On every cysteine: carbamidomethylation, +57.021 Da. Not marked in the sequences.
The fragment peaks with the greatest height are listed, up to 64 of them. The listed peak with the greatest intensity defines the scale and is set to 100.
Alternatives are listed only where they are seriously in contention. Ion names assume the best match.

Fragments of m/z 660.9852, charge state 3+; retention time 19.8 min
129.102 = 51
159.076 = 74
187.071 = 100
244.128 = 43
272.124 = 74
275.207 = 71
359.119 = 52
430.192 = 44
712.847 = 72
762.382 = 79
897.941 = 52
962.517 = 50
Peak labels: {"275.207": "y2 +KK", "962.517": "y8", "712.847": "y12^2", "762.382": "y13^2 +V", "897.941": "y16^2 +DGV", "187.071": "b2 +AD", "359.119": "b4 +DG", "129.102": "y1-18", "244.128": "y4-18^2", "159.076": "a2", "272.124": "DGV internal"}
First choice: ADDGVVDAEFTEVKDDKK - 90%
PTMs: none; Formula: C84H133N21O34; Calculated monoisotopic mass: 1979.9324 Da; Error: +0.7 ppm; Bond coverage: 6 of 17; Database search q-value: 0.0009; Order not shown by the fragments: A1-D2, D3-G4, D7-F10, T11-D16

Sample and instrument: The sample: material: biological traces on historical clothing; extract: SDS-PAGE single band, trypsin digest. Proteolysis was carried out with trypsin. Instrument | Orbitrap Astral.